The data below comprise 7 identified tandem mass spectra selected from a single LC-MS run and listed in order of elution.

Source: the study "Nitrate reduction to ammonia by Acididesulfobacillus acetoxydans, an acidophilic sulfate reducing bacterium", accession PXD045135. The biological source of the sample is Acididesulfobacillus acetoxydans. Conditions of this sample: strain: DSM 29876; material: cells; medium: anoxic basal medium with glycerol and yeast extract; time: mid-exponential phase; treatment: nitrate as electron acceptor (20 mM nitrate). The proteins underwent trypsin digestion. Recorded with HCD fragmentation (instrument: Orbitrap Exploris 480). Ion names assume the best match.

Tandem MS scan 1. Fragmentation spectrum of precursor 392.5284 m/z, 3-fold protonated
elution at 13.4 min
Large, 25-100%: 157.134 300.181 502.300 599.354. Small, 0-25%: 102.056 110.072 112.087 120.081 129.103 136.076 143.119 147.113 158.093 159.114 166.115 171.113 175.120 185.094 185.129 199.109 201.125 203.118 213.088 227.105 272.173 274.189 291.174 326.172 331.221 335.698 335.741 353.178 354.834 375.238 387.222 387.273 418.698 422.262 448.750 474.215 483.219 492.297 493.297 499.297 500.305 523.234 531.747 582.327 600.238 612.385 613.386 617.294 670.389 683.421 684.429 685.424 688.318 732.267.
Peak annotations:
175.120	y1
331.221	y2
166.115	y2++
353.178	y6++
418.698	y7++
483.219	y8++
531.747	y9++
354.834	y9+++
158.093	y1-NH3
688.318	y6-NH3
474.215	y8-H2O++
523.234	y9-NH3++
102.056	immonium E
112.087	immonium R-NH3
Candidate peptides:
* IPEMAGMDRR (prob. 90%)
Mods: none
Chemical formula: C47H82N16O15S2
Precursor error: +4.0 ppm
Taxon: Acididesulfobacillus acetoxydans
Looks chimeric with: LAPDIVR [z=2] - b2 185.129, y2 274.189, y3 387.273, y4 502.300, y5 599.354, y6 670.389

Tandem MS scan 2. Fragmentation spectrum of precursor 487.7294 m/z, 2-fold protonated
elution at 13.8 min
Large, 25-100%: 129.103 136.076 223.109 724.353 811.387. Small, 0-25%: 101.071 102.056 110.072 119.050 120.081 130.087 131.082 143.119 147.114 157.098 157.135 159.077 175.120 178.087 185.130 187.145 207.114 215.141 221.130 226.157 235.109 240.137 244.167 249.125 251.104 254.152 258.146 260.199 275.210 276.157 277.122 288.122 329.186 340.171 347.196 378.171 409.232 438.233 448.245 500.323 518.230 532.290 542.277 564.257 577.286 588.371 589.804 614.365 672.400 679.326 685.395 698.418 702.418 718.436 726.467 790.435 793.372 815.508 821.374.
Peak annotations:
147.114	y1
276.157	y2
347.196	y3
448.245	y4
577.286	y5
724.353	y6
811.387	y7
251.104	b2
129.103	y1-H2O
130.087	y1-NH3
258.146	y2-H2O
329.186	y3-H2O
793.372	y7-H2O
223.109	a2
207.114	internal-SF-CO
235.109	internal-SF
249.125	internal-FE-CO
277.122	internal-FE
378.171	internal-FET
102.056	immonium E
120.081	immonium F
136.076	immonium Y
Candidate peptides:
* YSFETAEK (prob. 99%)
Mods: none
Chemical formula: C44H63N9O16
Precursor error: +5.1 ppm
Taxon: Acididesulfobacillus acetoxydans

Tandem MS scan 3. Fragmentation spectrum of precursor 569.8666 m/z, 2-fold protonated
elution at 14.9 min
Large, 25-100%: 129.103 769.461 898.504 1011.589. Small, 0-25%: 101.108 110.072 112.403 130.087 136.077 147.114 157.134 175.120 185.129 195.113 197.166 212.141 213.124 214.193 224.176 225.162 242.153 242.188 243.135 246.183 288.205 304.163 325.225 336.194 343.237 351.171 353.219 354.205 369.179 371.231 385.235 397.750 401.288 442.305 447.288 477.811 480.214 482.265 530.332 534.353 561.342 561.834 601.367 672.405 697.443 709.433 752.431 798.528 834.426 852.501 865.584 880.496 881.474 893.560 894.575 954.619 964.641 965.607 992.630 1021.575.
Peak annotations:
147.114	y1
246.183	y2
442.305	y4
798.528	y7
954.619	y9
477.811	y9++
534.353	y10++
185.129	b2
242.153	b3
697.443	b7
397.750	b8++
893.560	b9
447.288	b9++
992.630	b10
129.103	y1-H2O
130.087	y1-NH3
157.134	a2
964.641	a10
101.108	immonium K
Candidate peptides:
* ALGVTRVPVVK (prob. 90%)
Mods: none
Chemical formula: C52H95N15O13
Precursor error: -4.2 ppm
Taxon: Acididesulfobacillus acetoxydans
Looks chimeric with: KIEPAAEIIR [z=2] - y1 175.120, b2 242.188, y2 288.205, b3 371.231, y3 401.288, y4 530.332, y5 601.367, y6 672.405, y7 769.461, y8 898.504, y9 1011.589

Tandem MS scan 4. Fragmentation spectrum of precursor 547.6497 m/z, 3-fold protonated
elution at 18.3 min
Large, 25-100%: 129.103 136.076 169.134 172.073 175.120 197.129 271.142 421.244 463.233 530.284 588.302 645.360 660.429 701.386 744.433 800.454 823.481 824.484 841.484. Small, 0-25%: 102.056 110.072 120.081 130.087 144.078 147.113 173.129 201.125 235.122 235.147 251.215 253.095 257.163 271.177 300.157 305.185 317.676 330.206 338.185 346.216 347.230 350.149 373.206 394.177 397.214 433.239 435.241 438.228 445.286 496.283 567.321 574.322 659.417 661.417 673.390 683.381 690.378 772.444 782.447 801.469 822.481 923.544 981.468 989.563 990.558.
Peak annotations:
147.113	y1
574.322	y5
645.360	y6
744.433	y7
841.484	y8
421.244	y8++
588.302	b6
701.386	b7
800.454	b8
129.103	y1-H2O
130.087	y1-NH3
257.163	y2-H2O
683.381	b7-H2O
782.447	b8-H2O
673.390	a7
300.157	internal-VAE
102.056	immonium E
Candidate peptides:
* KTGATELVPVAEVAQK (prob. 99%)
Mods: none
Chemical formula: C72H125N19O24
Precursor error: +7.8 ppm
Taxon: Acididesulfobacillus acetoxydans

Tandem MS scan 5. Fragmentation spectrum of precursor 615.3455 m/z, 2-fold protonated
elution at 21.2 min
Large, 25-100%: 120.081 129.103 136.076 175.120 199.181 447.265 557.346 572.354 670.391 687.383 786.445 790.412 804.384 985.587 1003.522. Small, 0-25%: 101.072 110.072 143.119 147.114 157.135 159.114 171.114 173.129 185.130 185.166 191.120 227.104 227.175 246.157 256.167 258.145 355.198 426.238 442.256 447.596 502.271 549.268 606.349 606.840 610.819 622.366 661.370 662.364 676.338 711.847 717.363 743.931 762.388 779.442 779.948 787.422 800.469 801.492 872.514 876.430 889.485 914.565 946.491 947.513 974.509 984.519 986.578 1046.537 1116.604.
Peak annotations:
175.120	y1
661.370	y6
790.412	y7
889.485	y8
946.491	y9
1003.522	y10
502.271	y10++
1116.604	y11
227.175	b2
622.366	b7-H2O
199.181	a2
606.349	prec-H2O++
606.840	prec-NH3++
Candidate peptides:
* ILGGVEANITSR (prob. 90%)
Mods: none
Chemical formula: C52H92N16O18
Precursor error: -0.9 ppm
Taxon: Acididesulfobacillus acetoxydans
Looks chimeric with: GAYKEPASVAFPEKAKVDGNLLR [z=4] - b5 549.268, y5 572.354, y6 687.383, b7 717.363, y9 985.587

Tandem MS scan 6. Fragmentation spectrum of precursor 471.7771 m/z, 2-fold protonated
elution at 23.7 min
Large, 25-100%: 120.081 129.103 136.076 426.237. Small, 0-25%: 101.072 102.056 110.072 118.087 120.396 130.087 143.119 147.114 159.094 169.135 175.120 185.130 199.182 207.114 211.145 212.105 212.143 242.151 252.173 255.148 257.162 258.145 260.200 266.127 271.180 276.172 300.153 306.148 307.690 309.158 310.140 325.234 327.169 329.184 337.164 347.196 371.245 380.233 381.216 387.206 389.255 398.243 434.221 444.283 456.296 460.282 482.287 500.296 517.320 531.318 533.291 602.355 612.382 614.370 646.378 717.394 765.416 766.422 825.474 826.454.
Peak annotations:
118.087	y1
329.184	y3
426.237	y4
398.243	y7++
276.172	b2
389.255	b3
517.320	b4
614.370	b5
307.690	b5++
825.474	b7
371.245	b3-H2O
309.158	internal-PPN
101.072	immonium Q
120.081	immonium F
Candidate peptides:
* FKIQPPNV (prob. 99%)
Mods: none
Chemical formula: C45H71N11O11
Precursor error: +6.6 ppm
Taxon: Acididesulfobacillus acetoxydans
Looks chimeric with: GHAAPVLYAALAEK [z=3] - y1 147.114, b3 266.127, b4 337.164, y3 347.196, y4 460.282, y5 531.318, y6 602.355, y7 765.416

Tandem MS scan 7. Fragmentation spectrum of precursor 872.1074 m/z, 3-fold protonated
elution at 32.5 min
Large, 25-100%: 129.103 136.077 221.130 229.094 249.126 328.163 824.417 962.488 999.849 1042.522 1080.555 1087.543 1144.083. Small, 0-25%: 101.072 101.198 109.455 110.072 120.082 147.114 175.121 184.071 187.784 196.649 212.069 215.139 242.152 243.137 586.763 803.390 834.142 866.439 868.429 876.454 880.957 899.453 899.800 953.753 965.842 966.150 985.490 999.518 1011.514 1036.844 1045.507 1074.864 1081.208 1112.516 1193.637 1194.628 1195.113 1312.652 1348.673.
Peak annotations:
147.114	y1
824.417	y15++
880.957	y16++
962.488	y17++
1087.543	y19++
1144.083	y20++
229.094	b2
328.163	b3
129.103	y1-H2O
212.069	b2-NH3
866.439	prec-NH3+++
136.077	immonium Y
Candidate peptides:
* NNVISYYLSSEAGEADNLRWGKK (prob. 90%)
Mods: none
Chemical formula: C115H176N32O38
Precursor error: +6.9 ppm
Taxon: Acididesulfobacillus acetoxydans